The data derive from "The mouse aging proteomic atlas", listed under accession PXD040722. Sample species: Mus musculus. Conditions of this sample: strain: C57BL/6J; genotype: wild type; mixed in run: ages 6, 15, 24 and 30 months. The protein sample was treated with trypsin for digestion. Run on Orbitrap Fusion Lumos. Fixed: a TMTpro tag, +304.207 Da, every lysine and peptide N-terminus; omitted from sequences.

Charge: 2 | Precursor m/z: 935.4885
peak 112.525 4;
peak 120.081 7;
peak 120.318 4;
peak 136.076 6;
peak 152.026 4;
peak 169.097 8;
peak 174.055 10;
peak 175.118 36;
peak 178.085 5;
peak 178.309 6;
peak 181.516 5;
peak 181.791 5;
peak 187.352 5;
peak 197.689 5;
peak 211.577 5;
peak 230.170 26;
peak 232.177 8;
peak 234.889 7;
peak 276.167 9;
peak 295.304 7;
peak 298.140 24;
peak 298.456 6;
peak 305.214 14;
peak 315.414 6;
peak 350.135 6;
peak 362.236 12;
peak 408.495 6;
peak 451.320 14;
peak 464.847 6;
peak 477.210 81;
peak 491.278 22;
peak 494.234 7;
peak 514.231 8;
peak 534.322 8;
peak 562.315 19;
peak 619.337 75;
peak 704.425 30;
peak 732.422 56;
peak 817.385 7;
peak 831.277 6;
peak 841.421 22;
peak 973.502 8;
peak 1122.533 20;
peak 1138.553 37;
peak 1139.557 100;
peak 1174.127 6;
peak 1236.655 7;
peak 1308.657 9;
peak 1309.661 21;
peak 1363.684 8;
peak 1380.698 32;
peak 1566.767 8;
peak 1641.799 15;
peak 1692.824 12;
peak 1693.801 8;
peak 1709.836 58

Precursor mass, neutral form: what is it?
It is 1868.962 Da, since (m/z − 1.00728) × 2 gives that value.

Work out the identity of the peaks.
120.08 is Imm-F; 169.10 is int PA; 175.12 is y1; 276.17 is y2; 298.14 is int PAE; 305.21 is intact tag; 362.24 is b1; 477.21 is y3-NH3; 491.28 is b2; 494.23 is y3; 534.32 is a3; 562.32 is b3; 619.34 is b4; 704.43 is a5; 732.42 is b5; 841.42 is y6; 1138.55 is y9; 1308.66 is y11

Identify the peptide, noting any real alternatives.
GEAGIPAEFSIW[Dioxidation]TR (prob. 90%)

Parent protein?
Filamin-B (Flnb, Q80X90), residues 2206 to 2219.

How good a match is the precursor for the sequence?
Error +1.7 ppm vs. calculated m/z 935.4869.

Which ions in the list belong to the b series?
b1, b2, b3, b4 and b5.

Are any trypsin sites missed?
The peptide contains none.